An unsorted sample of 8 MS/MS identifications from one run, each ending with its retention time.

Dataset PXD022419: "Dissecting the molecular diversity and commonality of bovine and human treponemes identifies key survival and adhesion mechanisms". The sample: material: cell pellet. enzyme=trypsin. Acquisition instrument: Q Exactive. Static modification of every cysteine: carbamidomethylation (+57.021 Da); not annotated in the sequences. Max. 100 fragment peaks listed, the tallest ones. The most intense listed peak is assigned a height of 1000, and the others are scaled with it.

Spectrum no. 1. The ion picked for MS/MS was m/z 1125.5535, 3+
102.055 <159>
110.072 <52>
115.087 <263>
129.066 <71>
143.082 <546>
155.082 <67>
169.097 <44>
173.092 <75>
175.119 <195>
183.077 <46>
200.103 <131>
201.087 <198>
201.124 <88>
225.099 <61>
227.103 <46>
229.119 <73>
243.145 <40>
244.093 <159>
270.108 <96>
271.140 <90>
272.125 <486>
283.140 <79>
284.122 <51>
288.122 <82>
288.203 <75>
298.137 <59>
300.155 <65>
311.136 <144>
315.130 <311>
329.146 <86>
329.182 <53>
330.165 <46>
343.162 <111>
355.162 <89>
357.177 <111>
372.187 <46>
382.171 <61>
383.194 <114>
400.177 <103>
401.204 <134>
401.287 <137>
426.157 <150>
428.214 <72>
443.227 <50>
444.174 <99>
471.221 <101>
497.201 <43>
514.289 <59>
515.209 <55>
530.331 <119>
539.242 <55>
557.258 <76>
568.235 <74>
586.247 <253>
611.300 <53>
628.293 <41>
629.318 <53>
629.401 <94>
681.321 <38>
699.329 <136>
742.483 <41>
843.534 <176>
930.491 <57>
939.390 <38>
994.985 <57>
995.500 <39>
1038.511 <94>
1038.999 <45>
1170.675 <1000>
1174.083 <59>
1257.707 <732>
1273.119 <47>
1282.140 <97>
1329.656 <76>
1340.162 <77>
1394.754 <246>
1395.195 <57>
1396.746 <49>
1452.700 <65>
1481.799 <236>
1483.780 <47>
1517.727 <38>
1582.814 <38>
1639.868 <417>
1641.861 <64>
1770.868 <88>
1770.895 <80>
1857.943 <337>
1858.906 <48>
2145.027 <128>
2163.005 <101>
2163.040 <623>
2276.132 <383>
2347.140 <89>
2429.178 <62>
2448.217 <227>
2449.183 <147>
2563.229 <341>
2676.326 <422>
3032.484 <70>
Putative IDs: {"AAEAGADILDTAISSMSMGTSHSPTETIVEILR": "secure"}
Ion assignments: 102.055 -> Imm-E | 110.072 -> Imm-H | 115.087 -> a2 | 129.066 -> internal-AG | 143.082 -> b2 | 155.082 -> internal-TA-H2O | 173.092 -> internal-TA | 175.119 -> y1 | 183.077 -> internal-AE-H2O | 200.103 -> internal-AGA | 201.087 -> internal-AE | 201.124 -> internal-IS | 225.099 -> internal-SH | 229.119 -> internal-DI | 244.093 -> internal-GAD | 270.108 -> internal-DTA-H2O | 272.125 -> b3 | 288.122 -> internal-DTA | 288.203 -> y2 | 300.155 -> internal-ADI | 315.130 -> internal-AGAD | 329.146 -> internal-AEAG | 330.165 -> internal-LDT | 343.162 -> b4 | 357.177 -> internal-GADI | 382.171 -> b5-H2O | 401.204 -> internal-LDTA | 401.287 -> y3 | 443.227 -> a6 | 471.221 -> b6 | 530.331 -> y4 | 568.235 -> b7-H2O | 586.247 -> b7 | 629.401 -> y5 | 681.321 -> b8-H2O | 699.329 -> b8 | 742.483 -> y6 | 843.534 -> y7 | 994.985 -> y18++ | 1038.511 -> y19++ | 1170.675 -> y10 | 1174.083 -> y22++ | 1257.707 -> y11 | 1273.119 -> y24-H2O++ | 1329.656 -> y25-H2O++ | 1394.754 -> y12 | 1395.195 -> y26++ | 1481.799 -> y13 | 1517.727 -> b16 | 1639.868 -> y15 | 1770.895 -> y16 | 1857.943 -> y17 | 2145.027 -> y20-H2O | 2163.040 -> y20 | 2276.132 -> y21 | 2448.217 -> y23 | 2563.229 -> y24 | 2676.326 -> y25 | 3032.484 -> y29
Eluted at 83.4 min

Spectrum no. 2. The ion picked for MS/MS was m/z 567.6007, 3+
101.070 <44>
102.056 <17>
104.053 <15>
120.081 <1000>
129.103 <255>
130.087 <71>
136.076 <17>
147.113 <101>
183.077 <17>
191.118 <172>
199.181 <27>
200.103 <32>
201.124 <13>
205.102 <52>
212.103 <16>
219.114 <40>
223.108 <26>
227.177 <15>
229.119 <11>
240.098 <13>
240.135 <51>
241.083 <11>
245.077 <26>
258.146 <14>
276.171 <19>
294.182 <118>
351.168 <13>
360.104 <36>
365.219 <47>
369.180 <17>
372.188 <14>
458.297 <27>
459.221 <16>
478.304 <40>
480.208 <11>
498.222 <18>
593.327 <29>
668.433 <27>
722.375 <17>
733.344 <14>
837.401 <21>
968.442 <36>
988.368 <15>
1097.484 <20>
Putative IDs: {"FAQEKEMDEDLAFK": "secure"}
Ion assignments: 101.070 -> Imm-Q | 102.056 -> Imm-E | 104.053 -> Imm-M | 120.081 -> Imm-F | 129.103 -> y1-H2O | 130.087 -> y1-NH3 | 147.113 -> y1 | 191.118 -> a2 | 200.103 -> internal-AQ | 201.124 -> internal-DL-CO | 219.114 -> b2 | 229.119 -> internal-DL | 240.135 -> internal-EK-H2O | 245.077 -> internal-DE | 258.146 -> internal-EK | 276.171 -> y2-H2O | 294.182 -> y2 | 360.104 -> internal-DED | 365.219 -> y3 | 478.304 -> y4 | 593.327 -> y5 | 722.375 -> y6 | 837.401 -> y7 | 968.442 -> y8 | 1097.484 -> y9
Eluted at 44.8 min

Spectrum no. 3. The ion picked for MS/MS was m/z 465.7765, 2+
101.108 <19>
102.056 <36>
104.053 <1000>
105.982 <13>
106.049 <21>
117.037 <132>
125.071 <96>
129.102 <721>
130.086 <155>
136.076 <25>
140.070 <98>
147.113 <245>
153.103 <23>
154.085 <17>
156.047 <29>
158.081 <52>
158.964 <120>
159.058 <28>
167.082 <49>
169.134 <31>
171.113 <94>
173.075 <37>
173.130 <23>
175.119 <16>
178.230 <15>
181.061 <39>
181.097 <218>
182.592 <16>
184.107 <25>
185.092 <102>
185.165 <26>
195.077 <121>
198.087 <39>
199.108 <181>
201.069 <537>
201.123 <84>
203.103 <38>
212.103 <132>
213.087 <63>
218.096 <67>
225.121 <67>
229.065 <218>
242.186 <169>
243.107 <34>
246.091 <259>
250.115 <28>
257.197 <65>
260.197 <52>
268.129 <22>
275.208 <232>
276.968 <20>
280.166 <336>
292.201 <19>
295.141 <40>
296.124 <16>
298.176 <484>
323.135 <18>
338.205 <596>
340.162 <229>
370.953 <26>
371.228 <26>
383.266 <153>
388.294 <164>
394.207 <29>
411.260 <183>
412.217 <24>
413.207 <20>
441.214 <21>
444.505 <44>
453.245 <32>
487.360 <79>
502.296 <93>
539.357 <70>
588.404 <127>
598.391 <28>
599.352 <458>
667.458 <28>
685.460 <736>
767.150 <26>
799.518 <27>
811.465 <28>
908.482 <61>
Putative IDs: {"MNPTVIKK": "secure"}
Ion assignments: 101.108 -> Imm-K | 104.053 -> Imm-M | 129.102 -> y1-H2O | 130.086 -> y1-NH3 | 147.113 -> y1 | 218.096 -> a2 | 229.065 -> b2-NH3 | 246.091 -> b2 | 257.197 -> y2-H2O | 275.208 -> y2 | 280.166 -> internal-PTV-H2O | 298.176 -> internal-PTV | 388.294 -> y3 | 411.260 -> internal-PTVI | 412.217 -> internal-NPTV | 487.360 -> y4 | 539.357 -> internal-PTVIK | 588.404 -> y5 | 685.460 -> y6
Eluted at 20.5 min

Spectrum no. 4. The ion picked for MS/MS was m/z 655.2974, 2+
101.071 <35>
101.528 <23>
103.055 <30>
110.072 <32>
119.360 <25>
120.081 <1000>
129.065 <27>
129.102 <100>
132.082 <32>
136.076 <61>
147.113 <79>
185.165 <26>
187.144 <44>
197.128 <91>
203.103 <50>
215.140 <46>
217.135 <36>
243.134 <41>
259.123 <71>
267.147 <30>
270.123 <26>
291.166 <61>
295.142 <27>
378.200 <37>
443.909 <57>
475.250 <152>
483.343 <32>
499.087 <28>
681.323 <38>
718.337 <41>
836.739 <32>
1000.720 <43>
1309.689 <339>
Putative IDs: {"(-17.03)-QWFFENPSGSK": "secure"}
Ion assignments: 101.071 -> Imm-Q | 120.081 -> Imm-F | 129.102 -> y1-H2O | 147.113 -> y1 | 267.147 -> internal-FF-CO | 270.123 -> a2 | 291.166 -> y3 | 295.142 -> internal-FF | 378.200 -> y4 | 475.250 -> y5 | 718.337 -> y7
Eluted at 74.6 min

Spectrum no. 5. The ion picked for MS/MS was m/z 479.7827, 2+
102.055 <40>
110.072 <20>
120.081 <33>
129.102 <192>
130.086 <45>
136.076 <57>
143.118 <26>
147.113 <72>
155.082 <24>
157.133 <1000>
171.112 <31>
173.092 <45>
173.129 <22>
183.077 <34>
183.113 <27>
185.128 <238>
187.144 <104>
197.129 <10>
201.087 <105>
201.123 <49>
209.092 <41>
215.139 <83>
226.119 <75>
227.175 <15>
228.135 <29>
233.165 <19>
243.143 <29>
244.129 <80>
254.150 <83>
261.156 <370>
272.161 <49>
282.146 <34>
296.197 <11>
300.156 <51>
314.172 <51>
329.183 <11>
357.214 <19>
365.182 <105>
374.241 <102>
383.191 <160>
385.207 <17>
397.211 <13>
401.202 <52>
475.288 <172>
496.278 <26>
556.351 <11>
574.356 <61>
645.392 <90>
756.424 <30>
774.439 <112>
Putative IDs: {"AIEAVTINK": "secure"}
Ion assignments: 102.055 -> Imm-E | 129.102 -> y1-H2O | 130.086 -> y1-NH3 | 143.118 -> internal-AV-CO | 147.113 -> y1 | 157.133 -> a2 | 171.112 -> internal-AV | 173.092 -> internal-EA-CO | 173.129 -> internal-VT-CO | 183.077 -> internal-EA-H2O | 183.113 -> internal-VT-H2O | 185.128 -> b2 | 187.144 -> internal-TI-CO | 197.129 -> internal-TI-H2O | 201.087 -> internal-EA | 201.123 -> internal-VT | 215.139 -> internal-TI | 228.135 -> internal-IN | 243.143 -> y2-H2O | 244.129 -> y2-NH3 | 254.150 -> internal-AVT-H2O | 261.156 -> y2 | 272.161 -> internal-AVT | 282.146 -> internal-EAV-H2O | 300.156 -> internal-EAV | 314.172 -> b3 | 329.183 -> internal-TIN | 357.214 -> y3-NH3 | 374.241 -> y3 | 385.207 -> b4 | 401.202 -> internal-EAVT | 475.288 -> y4 | 556.351 -> y5-H2O | 574.356 -> y5 | 645.392 -> y6 | 756.424 -> y7-H2O | 774.439 -> y7
Eluted at 32.8 min

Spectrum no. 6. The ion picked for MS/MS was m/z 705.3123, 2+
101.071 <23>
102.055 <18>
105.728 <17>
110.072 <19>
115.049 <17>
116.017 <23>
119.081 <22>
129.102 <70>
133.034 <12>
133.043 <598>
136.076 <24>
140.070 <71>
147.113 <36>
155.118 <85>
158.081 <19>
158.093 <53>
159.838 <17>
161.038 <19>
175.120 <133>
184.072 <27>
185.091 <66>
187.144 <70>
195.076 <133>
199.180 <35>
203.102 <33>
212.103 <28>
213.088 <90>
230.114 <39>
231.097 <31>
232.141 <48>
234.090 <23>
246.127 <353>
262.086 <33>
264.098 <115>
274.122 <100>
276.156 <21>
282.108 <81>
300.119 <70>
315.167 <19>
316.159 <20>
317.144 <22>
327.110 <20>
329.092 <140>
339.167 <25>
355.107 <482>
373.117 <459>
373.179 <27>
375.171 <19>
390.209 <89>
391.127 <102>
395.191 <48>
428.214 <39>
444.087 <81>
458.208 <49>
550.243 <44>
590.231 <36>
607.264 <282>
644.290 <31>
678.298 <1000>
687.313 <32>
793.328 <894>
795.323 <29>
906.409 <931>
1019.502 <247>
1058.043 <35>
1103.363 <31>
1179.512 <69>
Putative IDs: {"ETCILDAGCGTGR": "secure"}
Ion assignments: 102.055 -> a1 | 133.043 -> Imm-C(cam) | 158.093 -> y1-NH3 | 175.120 -> y1 | 203.102 -> a2 | 213.088 -> b2-H2O | 231.097 -> b2 | 232.141 -> y2 | 234.090 -> internal-TC-CO | 246.127 -> internal-CI-CO | 262.086 -> internal-TC | 274.122 -> internal-CI | 316.159 -> y3-NH3 | 373.117 -> b3-H2O | 373.179 -> y4-NH3 | 375.171 -> internal-TCI | 390.209 -> y4 | 391.127 -> b3 | 550.243 -> y5 | 590.231 -> y6-NH3 | 607.264 -> y6 | 678.298 -> y7 | 793.328 -> y8 | 906.409 -> y9 | 1019.502 -> y10 | 1179.512 -> y11
Eluted at 37.9 min

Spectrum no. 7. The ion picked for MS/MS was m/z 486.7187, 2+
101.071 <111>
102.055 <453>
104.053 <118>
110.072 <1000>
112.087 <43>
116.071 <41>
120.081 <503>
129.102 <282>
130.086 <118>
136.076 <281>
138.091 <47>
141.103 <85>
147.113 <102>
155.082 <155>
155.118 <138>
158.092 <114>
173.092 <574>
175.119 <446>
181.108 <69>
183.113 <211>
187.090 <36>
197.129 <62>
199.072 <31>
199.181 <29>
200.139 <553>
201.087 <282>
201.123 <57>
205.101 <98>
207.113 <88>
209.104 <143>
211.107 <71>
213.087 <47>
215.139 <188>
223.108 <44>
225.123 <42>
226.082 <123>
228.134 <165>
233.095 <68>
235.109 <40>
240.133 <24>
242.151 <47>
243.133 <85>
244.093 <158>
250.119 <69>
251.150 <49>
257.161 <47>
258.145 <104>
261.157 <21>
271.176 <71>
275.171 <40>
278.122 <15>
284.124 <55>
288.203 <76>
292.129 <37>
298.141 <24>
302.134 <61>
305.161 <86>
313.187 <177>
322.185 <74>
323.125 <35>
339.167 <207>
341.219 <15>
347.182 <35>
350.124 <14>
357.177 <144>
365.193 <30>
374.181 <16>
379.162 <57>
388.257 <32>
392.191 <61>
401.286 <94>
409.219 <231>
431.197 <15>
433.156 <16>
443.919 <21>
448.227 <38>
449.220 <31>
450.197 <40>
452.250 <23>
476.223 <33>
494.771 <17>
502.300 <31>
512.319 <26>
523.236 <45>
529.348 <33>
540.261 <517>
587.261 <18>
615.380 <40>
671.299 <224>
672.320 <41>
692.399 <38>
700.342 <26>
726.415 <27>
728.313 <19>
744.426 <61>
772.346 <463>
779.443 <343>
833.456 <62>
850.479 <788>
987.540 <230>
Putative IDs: {"AETMMSFR": "secure"}
Ion assignments: 102.055 -> Imm-E | 104.053 -> Imm-M | 112.087 -> Imm-R-NH3 | 120.081 -> Imm-F | 158.092 -> y1-NH3 | 173.092 -> a2 | 175.119 -> y1 | 201.087 -> b2 | 284.124 -> b3-H2O | 302.134 -> b3 | 305.161 -> y2-NH3 | 322.185 -> y2 | 392.191 -> y3-NH3 | 409.219 -> y3 | 523.236 -> y4-NH3 | 540.261 -> y4 | 671.299 -> y5 | 772.346 -> y6
Probable second peptide in the scan: IENLHASYQIIR, charge 3, m/z 486.27; its peaks: 243.133 -> b2 | 288.203 -> y2 | 357.177 -> b3 | 401.286 -> y3 | 529.348 -> y4 | 779.443 -> y6 | 850.479 -> y7 | 987.540 -> y8
Eluted at 41.0 min

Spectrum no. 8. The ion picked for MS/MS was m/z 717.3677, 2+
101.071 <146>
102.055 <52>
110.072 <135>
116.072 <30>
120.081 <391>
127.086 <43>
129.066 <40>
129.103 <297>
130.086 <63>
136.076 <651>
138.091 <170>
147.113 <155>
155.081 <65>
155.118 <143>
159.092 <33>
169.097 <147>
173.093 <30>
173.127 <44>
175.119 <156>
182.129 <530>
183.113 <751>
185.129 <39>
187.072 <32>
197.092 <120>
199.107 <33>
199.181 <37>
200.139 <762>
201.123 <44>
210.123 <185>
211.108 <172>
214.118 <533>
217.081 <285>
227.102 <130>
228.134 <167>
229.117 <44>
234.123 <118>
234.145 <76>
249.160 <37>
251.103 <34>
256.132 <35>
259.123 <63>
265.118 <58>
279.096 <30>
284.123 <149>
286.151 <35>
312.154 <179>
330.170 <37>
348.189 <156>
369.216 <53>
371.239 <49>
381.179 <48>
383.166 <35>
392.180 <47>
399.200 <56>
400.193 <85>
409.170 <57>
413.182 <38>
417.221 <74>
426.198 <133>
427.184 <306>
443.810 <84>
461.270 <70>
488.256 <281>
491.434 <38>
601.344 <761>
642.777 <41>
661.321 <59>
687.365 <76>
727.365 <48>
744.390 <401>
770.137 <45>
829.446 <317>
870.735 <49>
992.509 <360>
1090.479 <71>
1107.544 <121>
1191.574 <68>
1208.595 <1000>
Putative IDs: {"VNFSEIGPEINSK": "secure"}
Ion assignments: 102.055 -> Imm-E | 120.081 -> Imm-F | 129.103 -> y1-H2O | 130.086 -> y1-NH3 | 147.113 -> y1 | 197.092 -> b2-NH3 | 214.118 -> b2 | 234.145 -> y2 | 348.189 -> y3 | 461.270 -> y4 | 687.365 -> y6 | 727.365 -> y7-NH3 | 744.390 -> y7
Eluted at 49.9 min